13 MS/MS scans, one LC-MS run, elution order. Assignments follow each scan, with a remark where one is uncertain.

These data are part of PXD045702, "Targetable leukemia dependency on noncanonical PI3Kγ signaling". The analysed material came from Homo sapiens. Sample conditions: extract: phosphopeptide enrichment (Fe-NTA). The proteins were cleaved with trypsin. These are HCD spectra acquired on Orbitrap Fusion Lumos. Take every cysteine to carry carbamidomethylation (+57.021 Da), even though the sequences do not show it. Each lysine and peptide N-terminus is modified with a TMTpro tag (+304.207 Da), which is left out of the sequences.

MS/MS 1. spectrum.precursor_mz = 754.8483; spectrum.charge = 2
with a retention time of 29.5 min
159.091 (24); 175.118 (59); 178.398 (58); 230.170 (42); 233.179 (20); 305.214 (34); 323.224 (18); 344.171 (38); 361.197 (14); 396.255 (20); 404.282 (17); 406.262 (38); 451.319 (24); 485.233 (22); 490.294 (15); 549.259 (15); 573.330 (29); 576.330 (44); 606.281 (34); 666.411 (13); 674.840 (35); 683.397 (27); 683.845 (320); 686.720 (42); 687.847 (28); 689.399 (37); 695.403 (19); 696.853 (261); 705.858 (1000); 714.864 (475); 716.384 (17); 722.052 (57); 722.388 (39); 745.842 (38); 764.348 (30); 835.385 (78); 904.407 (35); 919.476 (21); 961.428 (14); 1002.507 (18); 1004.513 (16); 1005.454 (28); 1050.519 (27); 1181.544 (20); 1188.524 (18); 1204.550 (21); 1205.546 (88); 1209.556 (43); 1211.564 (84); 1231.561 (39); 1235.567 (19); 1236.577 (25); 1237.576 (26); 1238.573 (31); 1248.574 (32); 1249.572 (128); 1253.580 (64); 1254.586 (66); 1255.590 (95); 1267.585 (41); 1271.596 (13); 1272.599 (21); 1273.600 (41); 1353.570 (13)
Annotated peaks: 175.12 -> y1+ +R | 361.20 -> y2+ +W | 549.26 -> y4+ +GM | 606.28 -> y5+ +G | 764.35 -> y7+ +GT | 835.39 -> y8+ +A | 406.26 -> b1+ +T | 344.17 -> y2-NH3+ | 904.41 -> y9-H3PO4+ | 1005.45 -> y10-H3PO4+ | 576.33 -> b3-H3PO4+ | 919.48 -> b8-H3PO4+ | 1050.52 -> b9-H3PO4+ | 705.86 -> prec-H3PO4++ | 745.84 -> prec-H2O++ | 159.09 -> imm(W) | 305.21 -> whole tag
Candidate sequences:
* TTS(+79.97)AGTGGMWR [0.85]
* TT(+79.97)SAGTGGMWR [0.10]
PTMs: phosphorylation on S3
Formula: C54[13C]7H99N16[15N]2O22PS
Matched intensity: 37%
Neutral mass: 1507.682 Da

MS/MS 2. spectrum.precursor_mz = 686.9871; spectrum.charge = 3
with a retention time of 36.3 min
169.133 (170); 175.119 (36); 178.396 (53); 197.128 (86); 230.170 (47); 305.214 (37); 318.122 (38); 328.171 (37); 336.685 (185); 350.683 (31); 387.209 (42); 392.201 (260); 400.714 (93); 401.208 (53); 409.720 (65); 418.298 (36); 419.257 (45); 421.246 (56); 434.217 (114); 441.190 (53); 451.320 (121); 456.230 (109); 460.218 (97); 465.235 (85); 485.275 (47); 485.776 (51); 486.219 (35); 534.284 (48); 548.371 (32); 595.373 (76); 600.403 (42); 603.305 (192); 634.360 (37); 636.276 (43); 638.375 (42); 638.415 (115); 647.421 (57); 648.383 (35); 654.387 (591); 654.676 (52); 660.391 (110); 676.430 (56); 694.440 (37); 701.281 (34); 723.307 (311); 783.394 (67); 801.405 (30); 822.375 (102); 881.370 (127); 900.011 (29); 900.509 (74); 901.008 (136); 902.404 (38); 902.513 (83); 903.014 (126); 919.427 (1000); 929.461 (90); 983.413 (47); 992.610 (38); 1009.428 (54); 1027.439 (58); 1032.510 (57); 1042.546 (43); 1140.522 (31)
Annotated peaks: 175.12 -> y1+ +R | 434.22 -> y3+ +VC | 636.28 -> y5+ +SD | 723.31 -> y6+ +S | 822.38 -> y7+ +V | 919.43 -> y8+ +P | 460.22 -> y8++ | 1032.51 -> y9+ +I | 419.26 -> b1+ +N | 534.28 -> b2+ +D | 701.28 -> b3+ +S(+79.97) | 1027.44 -> b6+ +PTQ | 1140.52 -> b7+ +I | 318.12 -> y2-NH3+ | 902.40 -> y8-NH3+ | 603.31 -> b3-H3PO4+ | 801.41 -> b5-H3PO4+ | 881.37 -> b5-H2O+ | 929.46 -> b6-H3PO4+ | 1009.43 -> b6-H2O+ | 1042.55 -> b7-H3PO4+ | 169.13 -> int. PV-CO | 197.13 -> int. PV | 486.22 -> int. PVSSD | 305.21 -> whole tag
Candidate sequences:
* NDS(+79.97)PTQIPVSSDVCR [0.99]
PTMs: phosphorylation on S3
Formula: C75[13C]7H137N22[15N]2O33PS
Matched intensity: 47%
Neutral mass: 2057.939 Da

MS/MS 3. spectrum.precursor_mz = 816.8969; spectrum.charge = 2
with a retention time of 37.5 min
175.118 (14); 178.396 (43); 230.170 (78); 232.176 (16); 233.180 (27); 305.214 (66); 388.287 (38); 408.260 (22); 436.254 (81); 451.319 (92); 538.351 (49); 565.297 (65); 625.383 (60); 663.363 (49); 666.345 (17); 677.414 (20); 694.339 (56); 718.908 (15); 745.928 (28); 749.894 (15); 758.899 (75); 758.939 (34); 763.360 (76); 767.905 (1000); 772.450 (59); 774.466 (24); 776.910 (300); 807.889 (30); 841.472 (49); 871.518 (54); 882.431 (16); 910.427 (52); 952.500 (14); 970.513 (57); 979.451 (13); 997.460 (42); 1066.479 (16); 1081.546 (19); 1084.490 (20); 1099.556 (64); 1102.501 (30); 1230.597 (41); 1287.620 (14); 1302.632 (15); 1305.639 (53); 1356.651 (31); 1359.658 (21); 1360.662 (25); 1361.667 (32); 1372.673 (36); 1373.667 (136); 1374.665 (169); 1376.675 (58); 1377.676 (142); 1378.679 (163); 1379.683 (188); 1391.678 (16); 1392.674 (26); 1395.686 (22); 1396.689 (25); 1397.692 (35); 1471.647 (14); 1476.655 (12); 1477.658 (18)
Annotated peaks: 451.32 -> y1+ +K | 538.35 -> y2+ +S | 625.38 -> y3+ +S | 772.45 -> y4+ +F | 436.25 -> b1+ +M | 565.30 -> b2+ +E | 694.34 -> b3+ +E | 841.47 -> y5-H3PO4+ | 970.51 -> y6-H3PO4+ | 1099.56 -> y7-H3PO4+ | 763.36 -> b4-H3PO4+ | 910.43 -> b5-H3PO4+ | 997.46 -> b6-H3PO4+ | 1084.49 -> b7-H3PO4+ | 408.26 -> a1+ | 666.35 -> a3+ | 767.91 -> prec-H3PO4++ | 807.89 -> prec-H2O++ | 305.21 -> whole tag
Candidate sequences:
* MEES(+79.97)FSSK [0.99]
PTMs: phosphorylation on S4
Formula: C55[13C]14H112N11[15N]4O25PS
Matched intensity: 47%
Neutral mass: 1631.779 Da

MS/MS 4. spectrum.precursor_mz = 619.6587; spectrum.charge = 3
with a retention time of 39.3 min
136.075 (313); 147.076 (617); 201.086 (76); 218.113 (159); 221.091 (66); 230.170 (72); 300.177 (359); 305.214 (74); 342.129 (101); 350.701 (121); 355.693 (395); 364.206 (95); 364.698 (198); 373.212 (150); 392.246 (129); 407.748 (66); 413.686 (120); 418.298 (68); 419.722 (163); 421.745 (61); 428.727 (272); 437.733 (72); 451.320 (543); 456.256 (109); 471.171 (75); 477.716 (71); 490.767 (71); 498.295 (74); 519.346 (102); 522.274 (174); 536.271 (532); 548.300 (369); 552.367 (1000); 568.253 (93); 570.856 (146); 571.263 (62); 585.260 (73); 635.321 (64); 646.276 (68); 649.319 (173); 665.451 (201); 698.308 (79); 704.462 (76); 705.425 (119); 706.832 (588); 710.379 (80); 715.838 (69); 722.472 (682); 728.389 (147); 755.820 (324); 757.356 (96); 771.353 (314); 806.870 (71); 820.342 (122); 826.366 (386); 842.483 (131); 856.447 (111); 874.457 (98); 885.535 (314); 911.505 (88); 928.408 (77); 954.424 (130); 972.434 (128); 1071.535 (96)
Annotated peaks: 451.32 -> y1+ +K | 552.37 -> y2+ +T | 665.45 -> y3+ +L | 722.47 -> y4+ +G | 885.54 -> y5+ +Y | 392.25 -> b1+ +S | 646.28 -> b3+ +SS(+79.97) | 972.43 -> b6+ +PTQ | 704.46 -> y4-H2O+ | 498.30 -> y6-H2O++ | 548.30 -> b3-H3PO4+ | 826.37 -> b5-H2O+ | 874.46 -> b6-H3PO4+ | 954.42 -> b6-H2O+ | 136.08 -> imm(Y) | 305.21 -> whole tag
Candidate sequences:
* SSS(+79.97)PTQYGLTK [0.70]
* SS(+79.97)SPTQYGLTK [0.30]
Neutral mass: 1855.954 Da

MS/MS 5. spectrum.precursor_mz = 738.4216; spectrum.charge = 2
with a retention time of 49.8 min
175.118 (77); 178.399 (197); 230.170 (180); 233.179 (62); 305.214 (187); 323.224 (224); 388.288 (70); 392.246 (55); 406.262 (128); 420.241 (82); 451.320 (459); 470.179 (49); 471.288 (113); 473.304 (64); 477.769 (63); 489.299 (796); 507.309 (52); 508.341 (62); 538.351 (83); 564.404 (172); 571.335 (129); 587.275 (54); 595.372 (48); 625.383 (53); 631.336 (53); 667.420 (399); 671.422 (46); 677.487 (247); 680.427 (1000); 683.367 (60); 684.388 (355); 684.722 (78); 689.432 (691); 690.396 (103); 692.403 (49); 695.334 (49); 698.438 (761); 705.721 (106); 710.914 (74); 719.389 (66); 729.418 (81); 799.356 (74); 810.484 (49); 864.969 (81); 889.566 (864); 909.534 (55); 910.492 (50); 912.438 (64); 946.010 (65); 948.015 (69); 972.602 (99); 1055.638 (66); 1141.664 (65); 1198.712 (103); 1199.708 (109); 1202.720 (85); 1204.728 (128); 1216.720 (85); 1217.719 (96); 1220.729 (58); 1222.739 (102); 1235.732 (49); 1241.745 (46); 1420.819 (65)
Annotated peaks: 451.32 -> y1+ +K | 564.40 -> y2+ +I | 677.49 -> y3+ +I | 889.57 -> y5+ +PD | 406.26 -> b1+ +T | 587.28 -> b2+ +T(+79.97) | 799.36 -> b4+ +PD | 912.44 -> b5+ +I | 972.60 -> y6-H3PO4+ | 489.30 -> b2-H3PO4+ | 689.43 -> prec-H3PO4++ | 729.42 -> prec-H2O++ | 305.21 -> whole tag
Candidate sequences:
* TT(+79.97)PDIIK [0.95]
PTMs: phosphorylation on T2
Formula: C51[13C]14H113N10[15N]4O21P
Matched intensity: 38%
Neutral mass: 1474.829 Da

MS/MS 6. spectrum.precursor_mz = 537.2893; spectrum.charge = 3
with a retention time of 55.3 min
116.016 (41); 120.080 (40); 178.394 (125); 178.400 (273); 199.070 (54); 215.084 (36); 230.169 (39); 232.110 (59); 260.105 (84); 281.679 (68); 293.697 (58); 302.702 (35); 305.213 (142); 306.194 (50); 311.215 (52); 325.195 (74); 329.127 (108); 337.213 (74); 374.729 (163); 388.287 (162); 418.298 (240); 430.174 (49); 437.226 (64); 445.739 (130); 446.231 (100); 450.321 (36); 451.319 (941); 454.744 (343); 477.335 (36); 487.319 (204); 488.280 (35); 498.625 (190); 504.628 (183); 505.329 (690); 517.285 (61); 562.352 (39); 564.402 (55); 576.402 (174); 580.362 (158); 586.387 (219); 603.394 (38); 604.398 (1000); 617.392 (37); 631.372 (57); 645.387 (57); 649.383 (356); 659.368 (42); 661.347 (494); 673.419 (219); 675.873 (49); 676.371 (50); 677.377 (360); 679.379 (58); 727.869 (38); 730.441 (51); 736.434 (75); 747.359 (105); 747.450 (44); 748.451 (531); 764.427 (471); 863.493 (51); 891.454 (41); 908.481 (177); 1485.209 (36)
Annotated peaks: 451.32 -> y1+ +K | 580.36 -> y2+ +E | 747.36 -> y3+ +S(+79.97) | 418.30 -> b1+ +L | 505.33 -> b2+ +S | 604.40 -> b3+ +V | 764.43 -> b4+ +C | 863.49 -> b5+ +V | 562.35 -> y2-H2O+ | 281.68 -> y2-H2O++ | 649.38 -> y3-H3PO4+ | 325.20 -> y3-H3PO4++ | 748.45 -> y4-H3PO4+ | 374.73 -> y4-H3PO4++ | 908.48 -> y5-H3PO4+ | 454.74 -> y5-H3PO4++ | 487.32 -> b2-H2O+ | 586.39 -> b3-H2O+ | 477.34 -> a2+ | 576.40 -> a3+ | 736.43 -> a4+ | 504.63 -> prec-H3PO4+++ | 232.11 -> int. VC-CO | 260.11 -> int. VC | 305.21 -> whole tag
Candidate sequences:
* LSVCVS(+79.97)EK [0.99]
PTMs: phosphorylation on S6
Formula: C54[13C]14H119N12[15N]4O23PS
Matched intensity: 65%
Neutral mass: 1608.846 Da

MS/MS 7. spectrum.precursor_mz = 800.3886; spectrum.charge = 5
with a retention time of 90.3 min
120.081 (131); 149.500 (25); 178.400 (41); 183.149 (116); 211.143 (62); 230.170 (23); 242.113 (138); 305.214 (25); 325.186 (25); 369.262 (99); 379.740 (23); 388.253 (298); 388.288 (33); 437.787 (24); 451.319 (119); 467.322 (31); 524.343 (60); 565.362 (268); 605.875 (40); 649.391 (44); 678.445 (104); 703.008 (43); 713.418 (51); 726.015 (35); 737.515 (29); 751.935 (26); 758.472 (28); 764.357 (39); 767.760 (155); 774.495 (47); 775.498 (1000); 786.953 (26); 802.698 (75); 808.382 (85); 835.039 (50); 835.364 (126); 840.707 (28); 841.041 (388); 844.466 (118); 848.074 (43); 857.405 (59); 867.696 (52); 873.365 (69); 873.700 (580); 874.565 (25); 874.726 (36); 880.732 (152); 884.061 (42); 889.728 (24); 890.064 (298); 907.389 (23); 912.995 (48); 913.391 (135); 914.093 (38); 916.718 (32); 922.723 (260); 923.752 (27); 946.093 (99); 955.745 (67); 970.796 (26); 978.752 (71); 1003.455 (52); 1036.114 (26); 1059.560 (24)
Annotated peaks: 451.32 -> y1+ +K | 565.36 -> y2+ +N | 678.45 -> y3+ +L | 775.50 -> y4+ +P | 388.25 -> y4++ | 874.57 -> y5+ +V | 437.79 -> y5++ | 737.52 -> b1+ +K | 369.26 -> b1++ | 467.32 -> b3++ +PV | 524.34 -> b4++ +N | 605.88 -> b5++ +Y | 649.39 -> b6++ +S | 713.42 -> b7++ +Q | 786.95 -> b8++ +F | 844.47 -> b9++ +D | 913.00 -> b10++ +H | 758.47 -> y4-NH3+ | 379.74 -> y4-NH3++ | 183.15 -> int. PL-CO | 211.14 -> int. PL | 325.19 -> int. PLN | 120.08 -> imm(F) | 305.21 -> whole tag
Candidate sequences:
* KPVNYSQFDHSDS(+79.97)DDDFVS(+79.97)ATVPLNK [0.30]
* KPVNYSQFDHS(+79.97)DSDDDFVS(+79.97)ATVPLNK [0.20]
* KPVNYSQFDHS(+79.97)DS(+79.97)DDDFVSATVPLNK [0.20]
* KPVNYSQFDHSDSDDDFVS(+79.97)AT(+79.97)VPLNK [0.15]
Neutral mass: 3996.907 Da

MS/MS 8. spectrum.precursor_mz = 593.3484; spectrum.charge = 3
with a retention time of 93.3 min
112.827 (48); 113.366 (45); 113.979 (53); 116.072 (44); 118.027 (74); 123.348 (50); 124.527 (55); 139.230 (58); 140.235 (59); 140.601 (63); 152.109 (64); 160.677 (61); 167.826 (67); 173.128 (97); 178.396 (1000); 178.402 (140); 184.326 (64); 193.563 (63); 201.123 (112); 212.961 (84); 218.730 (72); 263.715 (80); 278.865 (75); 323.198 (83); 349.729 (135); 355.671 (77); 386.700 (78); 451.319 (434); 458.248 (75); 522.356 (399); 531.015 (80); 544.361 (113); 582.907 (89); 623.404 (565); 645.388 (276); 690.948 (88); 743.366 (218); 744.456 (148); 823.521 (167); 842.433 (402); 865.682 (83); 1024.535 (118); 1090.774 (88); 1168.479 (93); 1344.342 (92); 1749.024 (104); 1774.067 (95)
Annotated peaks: 451.32 -> y1+ +K | 522.36 -> y2+ +A | 623.40 -> y3+ +T | 823.52 -> y5+ +SI | 743.37 -> b4+ | 842.43 -> b5+ +V | 645.39 -> b4-H3PO4+ | 744.46 -> b5-H3PO4+ | 1024.54 -> b7-H2O+ | 173.13 -> int. LS-CO | 201.12 -> int. LS
Candidate sequences:
* VS(+79.97)TAVLSITAK [0.70]
* VST(+79.97)AVLSITAK [0.25]
Neutral mass: 1777.023 Da

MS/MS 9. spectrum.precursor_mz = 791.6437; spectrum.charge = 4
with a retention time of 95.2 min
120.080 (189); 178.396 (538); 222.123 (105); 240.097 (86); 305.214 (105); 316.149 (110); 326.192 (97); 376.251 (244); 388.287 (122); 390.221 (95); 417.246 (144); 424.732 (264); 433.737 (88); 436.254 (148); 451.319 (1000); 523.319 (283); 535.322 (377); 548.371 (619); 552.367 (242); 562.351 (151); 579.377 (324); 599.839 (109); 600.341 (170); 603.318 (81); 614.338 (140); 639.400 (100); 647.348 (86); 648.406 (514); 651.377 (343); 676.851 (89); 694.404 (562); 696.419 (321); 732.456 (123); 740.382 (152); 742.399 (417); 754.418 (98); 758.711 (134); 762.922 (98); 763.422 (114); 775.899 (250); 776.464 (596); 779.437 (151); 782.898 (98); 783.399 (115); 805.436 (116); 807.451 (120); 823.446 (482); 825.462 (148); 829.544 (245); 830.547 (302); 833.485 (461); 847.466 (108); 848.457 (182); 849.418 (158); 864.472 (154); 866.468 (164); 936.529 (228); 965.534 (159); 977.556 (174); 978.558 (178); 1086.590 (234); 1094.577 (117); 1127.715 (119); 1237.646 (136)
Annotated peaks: 451.32 -> y1+ +K | 579.38 -> y2+ +Q | 694.40 -> y3+ +D | 823.45 -> y4+ +E | 936.53 -> y5+ +L | 436.25 -> b1+ +M | 535.32 -> b2+ +V | 648.41 -> b3+ +I | 776.46 -> b4+ +Q | 833.49 -> b5+ +G | 562.35 -> y2-NH3+ | 805.44 -> y4-H2O+ | 740.38 -> y10-H2O++ | 775.90 -> y11-H2O++ | 1086.59 -> b8-H3PO4+ | 316.15 -> int. VTD | 305.21 -> whole tag
Candidate sequences:
* MVIQGPSS(+79.97)PQGEAM(+15.99)VTDVLEDQK [0.70]
* MVIQGPS(+79.97)SPQGEAM(+15.99)VTDVLEDQK [0.20]
* MVIQGPSSPQGEAM(+15.99)VT(+79.97)DVLEDQK [0.05]
Neutral mass: 3162.546 Da

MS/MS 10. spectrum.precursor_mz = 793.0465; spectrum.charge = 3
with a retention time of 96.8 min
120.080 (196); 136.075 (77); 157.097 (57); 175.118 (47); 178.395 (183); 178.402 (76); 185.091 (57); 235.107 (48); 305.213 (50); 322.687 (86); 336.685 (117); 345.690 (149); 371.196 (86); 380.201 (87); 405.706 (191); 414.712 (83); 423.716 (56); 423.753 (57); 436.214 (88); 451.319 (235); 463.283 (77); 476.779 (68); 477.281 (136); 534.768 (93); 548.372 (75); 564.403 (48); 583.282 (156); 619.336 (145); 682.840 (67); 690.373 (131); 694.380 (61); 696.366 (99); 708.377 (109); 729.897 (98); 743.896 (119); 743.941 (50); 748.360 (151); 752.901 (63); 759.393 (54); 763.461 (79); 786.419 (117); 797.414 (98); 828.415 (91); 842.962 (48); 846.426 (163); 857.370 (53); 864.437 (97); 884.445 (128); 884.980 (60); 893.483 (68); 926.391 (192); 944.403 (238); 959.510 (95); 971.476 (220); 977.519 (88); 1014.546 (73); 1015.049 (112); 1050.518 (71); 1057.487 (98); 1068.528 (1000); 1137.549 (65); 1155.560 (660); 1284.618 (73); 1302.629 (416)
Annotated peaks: 175.12 -> y1+ +R | 436.21 -> y4+ +SSS | 583.28 -> y5+ +F | 696.37 -> y6+ +L | 797.41 -> y7+ +T | 884.45 -> y8+ +S | 971.48 -> y9+ +S | 1068.53 -> y10+ +P | 534.77 -> y10++ | 1155.56 -> y11+ +S | 1302.63 -> y12+ +F | 463.28 -> b2+ +SA | 1050.52 -> y10-H2O+ | 1137.55 -> y11-H2O+ | 1284.62 -> y12-H2O+ | 619.34 -> b4-H3PO4+ | 690.37 -> b5-H3PO4+ | 857.37 -> b6-H2O+ | 864.44 -> b7-H3PO4+ | 944.40 -> b7-H2O+ | 977.52 -> b8-H3PO4+ | 1057.49 -> b8-H2O+ | 157.10 -> int. SP-CO | 185.09 -> int. SP | 235.11 -> int. FS | 120.08 -> imm(F) | 305.21 -> whole tag
Candidate sequences:
* SASS(+79.97)ASSLFSPSSTLFSSSR [0.50]
* SAS(+79.97)SASSLFSPSSTLFSSSR [0.40]
* SASSAS(+79.97)SLFSPSSTLFSSSR [0.05]
Neutral mass: 2376.118 Da

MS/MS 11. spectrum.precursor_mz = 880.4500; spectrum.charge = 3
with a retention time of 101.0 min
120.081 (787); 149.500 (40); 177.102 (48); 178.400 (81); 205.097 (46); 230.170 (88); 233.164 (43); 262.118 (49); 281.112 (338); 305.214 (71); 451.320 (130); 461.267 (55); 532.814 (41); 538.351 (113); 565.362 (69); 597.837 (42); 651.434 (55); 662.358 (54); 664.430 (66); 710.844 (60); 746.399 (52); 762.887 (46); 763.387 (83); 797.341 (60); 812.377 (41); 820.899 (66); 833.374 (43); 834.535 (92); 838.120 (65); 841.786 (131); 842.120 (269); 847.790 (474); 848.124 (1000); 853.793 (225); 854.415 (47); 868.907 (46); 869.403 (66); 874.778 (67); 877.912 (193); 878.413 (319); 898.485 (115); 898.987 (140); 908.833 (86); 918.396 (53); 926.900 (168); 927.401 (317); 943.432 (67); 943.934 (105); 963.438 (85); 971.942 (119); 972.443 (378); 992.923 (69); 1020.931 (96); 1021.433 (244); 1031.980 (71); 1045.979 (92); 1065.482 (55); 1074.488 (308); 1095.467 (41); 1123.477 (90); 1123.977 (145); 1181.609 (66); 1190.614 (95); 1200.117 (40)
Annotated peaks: 451.32 -> y1+ +K | 565.36 -> y2+ +N | 664.43 -> y3+ +V | 834.54 -> y5+ +AV | 898.49 -> y13++ | 461.27 -> b2-H3PO4+ | 746.40 -> b5-H3PO4+ | 854.42 -> b13-H3PO4++ | 847.79 -> prec-H3PO4+++ | 874.78 -> prec-NH3+++ | 120.08 -> imm(F) | 305.21 -> whole tag | 848.12 -> prec-H3PO4+++ isotope | 898.99 -> y13++ isotope
Candidate sequences:
* SS(+79.97)LGDMFSPIRDDAVVNK [0.55]
* S(+79.97)SLGDMFSPIRDDAVVNK [0.30]
Neutral mass: 2638.328 Da

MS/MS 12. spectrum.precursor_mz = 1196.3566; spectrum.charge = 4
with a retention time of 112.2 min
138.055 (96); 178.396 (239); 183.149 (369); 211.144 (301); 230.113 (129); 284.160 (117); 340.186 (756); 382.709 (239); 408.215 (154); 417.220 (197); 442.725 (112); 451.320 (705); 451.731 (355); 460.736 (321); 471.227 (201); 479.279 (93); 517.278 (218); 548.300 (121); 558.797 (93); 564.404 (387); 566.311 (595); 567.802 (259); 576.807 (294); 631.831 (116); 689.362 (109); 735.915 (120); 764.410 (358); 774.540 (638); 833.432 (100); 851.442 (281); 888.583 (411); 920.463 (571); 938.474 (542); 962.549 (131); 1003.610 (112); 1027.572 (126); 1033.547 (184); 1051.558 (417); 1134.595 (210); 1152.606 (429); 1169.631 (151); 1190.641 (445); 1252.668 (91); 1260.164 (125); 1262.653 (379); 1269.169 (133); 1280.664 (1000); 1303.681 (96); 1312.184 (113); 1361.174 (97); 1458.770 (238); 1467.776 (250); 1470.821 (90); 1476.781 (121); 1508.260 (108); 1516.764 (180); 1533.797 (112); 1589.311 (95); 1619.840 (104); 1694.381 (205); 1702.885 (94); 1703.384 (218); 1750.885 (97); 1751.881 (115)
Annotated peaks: 451.32 -> y1+ +K | 564.40 -> y2+ +L | 774.54 -> y4+ +PL | 888.58 -> y5+ +N | 1003.61 -> y6+ +D | 1470.82 -> y11+ | 735.92 -> y11++ | 962.55 -> y15++ | 1190.64 -> y19++ | 1361.17 -> y22++ +SSS(+79.97) | 1516.76 -> y25++ +PTL | 1751.88 -> y29++ | 479.28 -> b2+ +SS | 566.31 -> b3+ +S | 764.41 -> b5+ +PT | 851.44 -> b6+ +S | 938.47 -> b7+ +S | 1051.56 -> b8+ +L | 1152.61 -> b9+ +T | 1280.66 -> b10+ +Q | 1619.84 -> b13+ +PIE | 1750.89 -> b14+ +M | 1312.18 -> y22-H3PO4++ | 1467.78 -> y25-H3PO4++ | 1508.26 -> y25-NH3++ | 1702.89 -> y29-H3PO4++ | 548.30 -> b3-H2O+ | 833.43 -> b6-H2O+ | 920.46 -> b7-H2O+ | 1033.55 -> b8-H2O+ | 1134.60 -> b9-H2O+ | 1262.65 -> b10-H2O+ | 1252.67 -> a10+ | 183.15 -> int. PI-CO | 211.14 -> int. PI | 230.11 -> int. TQ | 340.19 -> int. PIE | 471.23 -> int. PIEM | 1703.38 -> y29-H3PO4++ isotope
Candidate sequences:
* SSSPTSSLTQPIEMPTLSSS(+79.97)PTEERPTVGPGQQDNPLLK [0.65]
* SSSPTSSLTQPIEMPTLSS(+79.97)SPTEERPTVGPGQQDNPLLK [0.15]
* SSSPTSSLTQPIEMPTLS(+79.97)SSPTEERPTVGPGQQDNPLLK [0.15]
Neutral mass: 4781.397 Da

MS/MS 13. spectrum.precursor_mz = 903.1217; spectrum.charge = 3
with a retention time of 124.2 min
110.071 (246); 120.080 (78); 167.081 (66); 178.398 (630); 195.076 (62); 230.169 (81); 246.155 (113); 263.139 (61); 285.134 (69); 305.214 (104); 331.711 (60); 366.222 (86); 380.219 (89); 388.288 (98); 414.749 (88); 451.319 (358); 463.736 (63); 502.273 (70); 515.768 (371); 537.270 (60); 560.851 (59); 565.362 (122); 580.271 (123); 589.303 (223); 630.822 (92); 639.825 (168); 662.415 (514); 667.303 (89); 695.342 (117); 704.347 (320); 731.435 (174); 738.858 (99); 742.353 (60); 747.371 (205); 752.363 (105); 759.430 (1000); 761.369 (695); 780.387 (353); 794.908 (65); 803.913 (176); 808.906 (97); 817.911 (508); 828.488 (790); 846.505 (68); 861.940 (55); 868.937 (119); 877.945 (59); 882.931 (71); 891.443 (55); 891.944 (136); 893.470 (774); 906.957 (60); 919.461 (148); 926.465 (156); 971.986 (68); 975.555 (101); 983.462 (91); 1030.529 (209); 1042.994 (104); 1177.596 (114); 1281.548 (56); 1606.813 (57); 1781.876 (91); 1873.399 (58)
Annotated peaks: 451.32 -> y1+ +K | 565.36 -> y2+ +N | 662.42 -> y3+ +P | 331.71 -> y3++ | 926.47 -> y5+ +PS(+79.97) | 463.74 -> y5++ | 537.27 -> y6++ +F | 580.27 -> b2+ +CD | 667.30 -> b3+ +S | 780.39 -> b4+ +L | 893.47 -> b5+ +L | 1030.53 -> b6+ +H | 515.77 -> b6++ | 1177.60 -> b7+ +F | 589.30 -> b7++ | 639.83 -> b8++ +T | 704.35 -> b9++ +E | 761.37 -> b10++ +N | 817.91 -> b11++ +L | 1781.88 -> b12+ +F | 891.44 -> b12++ | 731.44 -> y4-H3PO4+ | 366.22 -> y4-H3PO4++ | 828.49 -> y5-H3PO4+ | 414.75 -> y5-H3PO4++ | 975.56 -> y6-H3PO4+ | 630.82 -> b8-H2O++ | 695.34 -> b9-H2O++ | 752.36 -> b10-H2O++ | 808.91 -> b11-H2O++ | 882.93 -> b12-NH3++ | 285.13 -> int. HF | 110.07 -> imm(H) | 120.08 -> imm(F) | 305.21 -> whole tag
Candidate sequences:
* CDSLLHFTENLFPS(+79.97)PNK [0.99]
PTMs: phosphorylation on S14
Formula: C106[13C]14H186N25[15N]4O37PS
Matched intensity: 66%
Neutral mass: 2706.343 Da